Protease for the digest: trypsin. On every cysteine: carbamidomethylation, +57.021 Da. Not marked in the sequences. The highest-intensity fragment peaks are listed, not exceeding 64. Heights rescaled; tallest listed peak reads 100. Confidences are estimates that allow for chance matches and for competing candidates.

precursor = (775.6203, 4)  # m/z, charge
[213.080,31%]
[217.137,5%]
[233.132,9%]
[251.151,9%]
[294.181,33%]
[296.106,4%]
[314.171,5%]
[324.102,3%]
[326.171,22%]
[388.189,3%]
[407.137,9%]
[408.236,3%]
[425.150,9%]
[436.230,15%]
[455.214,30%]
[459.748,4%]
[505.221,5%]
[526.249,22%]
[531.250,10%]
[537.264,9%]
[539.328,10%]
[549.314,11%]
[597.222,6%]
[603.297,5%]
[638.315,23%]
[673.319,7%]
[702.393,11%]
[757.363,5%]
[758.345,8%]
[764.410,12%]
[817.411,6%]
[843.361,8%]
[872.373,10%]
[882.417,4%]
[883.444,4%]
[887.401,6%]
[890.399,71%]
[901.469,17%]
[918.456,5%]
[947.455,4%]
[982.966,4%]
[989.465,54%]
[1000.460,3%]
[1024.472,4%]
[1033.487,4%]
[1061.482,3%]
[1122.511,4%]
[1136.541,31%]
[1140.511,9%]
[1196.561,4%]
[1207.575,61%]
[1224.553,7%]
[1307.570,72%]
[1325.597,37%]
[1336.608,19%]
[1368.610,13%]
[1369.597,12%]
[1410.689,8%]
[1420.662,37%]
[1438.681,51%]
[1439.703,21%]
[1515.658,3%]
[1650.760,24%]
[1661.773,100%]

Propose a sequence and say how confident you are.
GQIHLNTHCYTIPDLEAFVDHTNEFK
Est. probability: 0.99

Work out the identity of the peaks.
294.181 = y2 +FK, 537.264 = y4 +NE, 638.315 = y5 +T, 388.189 = y6++ +H, 890.399 = y7 +D, 989.465 = y8 +V, 1136.541 = y9 +F, 1207.575 = y10 +A, 1336.608 = y11 +E, 1661.773 = y14 +PDL, 436.230 = b4, 549.314 = b5 +L, 764.410 = b7 +NT, 901.469 = b8 +H, 1061.482 = b9 +C, 531.250 = b9++, 1224.553 = b10 +Y, 1325.597 = b11 +T, 1438.681 = b12 +I, 1650.760 = b14 +PD, 882.417 = b15++ +L, 757.363 = y6-H2O, 758.345 = y6-NH3, 872.373 = y7-H2O, 883.444 = b8-H2O, 1307.570 = b11-H2O, 1420.662 = b12-H2O, 408.236 = a4, 1196.561 = a10, 1410.689 = a12, 251.151 = int(IH), 296.106 = int(CY-CO), 314.171 = int(LEA), 324.102 = int(CY), 326.171 = int(IPD), 407.137 = int(CYT-H2O), 425.150 = int(CYT), 455.214 = int(PDLE), 526.249 = int(PDLEA), 673.319 = int(PDLEAF)

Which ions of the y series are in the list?
y2, y4, y5, y6, y7, y8, y9, y10, y11 and y14.

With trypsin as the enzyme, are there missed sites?
It has none.